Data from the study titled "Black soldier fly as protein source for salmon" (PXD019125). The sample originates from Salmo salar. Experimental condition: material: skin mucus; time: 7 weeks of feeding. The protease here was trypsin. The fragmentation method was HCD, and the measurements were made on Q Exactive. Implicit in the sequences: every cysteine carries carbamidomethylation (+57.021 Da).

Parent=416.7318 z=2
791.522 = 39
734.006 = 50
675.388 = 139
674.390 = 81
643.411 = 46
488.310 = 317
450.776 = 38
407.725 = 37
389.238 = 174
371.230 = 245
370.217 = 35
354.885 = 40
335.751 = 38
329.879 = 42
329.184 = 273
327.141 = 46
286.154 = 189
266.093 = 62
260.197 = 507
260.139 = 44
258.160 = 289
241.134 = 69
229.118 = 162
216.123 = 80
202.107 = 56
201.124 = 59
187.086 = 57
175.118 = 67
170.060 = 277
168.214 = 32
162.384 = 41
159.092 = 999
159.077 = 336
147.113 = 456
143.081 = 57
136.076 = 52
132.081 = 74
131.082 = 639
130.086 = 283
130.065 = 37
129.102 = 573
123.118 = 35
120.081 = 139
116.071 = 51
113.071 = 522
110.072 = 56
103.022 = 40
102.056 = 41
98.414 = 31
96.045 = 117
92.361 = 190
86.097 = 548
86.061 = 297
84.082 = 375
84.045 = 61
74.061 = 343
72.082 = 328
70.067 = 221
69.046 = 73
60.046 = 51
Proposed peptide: GTWVELK
Estimated confidence: 0.95
Modified residues: none
Chemical formula: C39H61N9O11
Calculated monoisotopic mass: 831.4491 Da
Precursor error: -0.0 ppm
Share of listed intensity explained: 69%
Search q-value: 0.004
Order taken from the database: G1-T2
Assigned peaks:
72.082 → immonium V
74.061 → immonium T
84.045 → immonium E-H2O
84.082 → immonium K-NH3
86.097 → immonium L/I
102.056 → immonium E
129.102 → y1-H2O
130.086 → y1-NH3
131.082 → a2
147.113 → y1
159.077 → b2
159.092 → immonium W
201.124 → int(VE-CO)
229.118 → int(VE)
258.160 → int(WV-CO)
260.197 → y2
286.154 → int(WV)
327.141 → b3-H2O
329.184 → y5-NH3^2
371.230 → y3-H2O
389.238 → y3
407.725 → precursor-H2O^2
488.310 → y4
674.390 → y5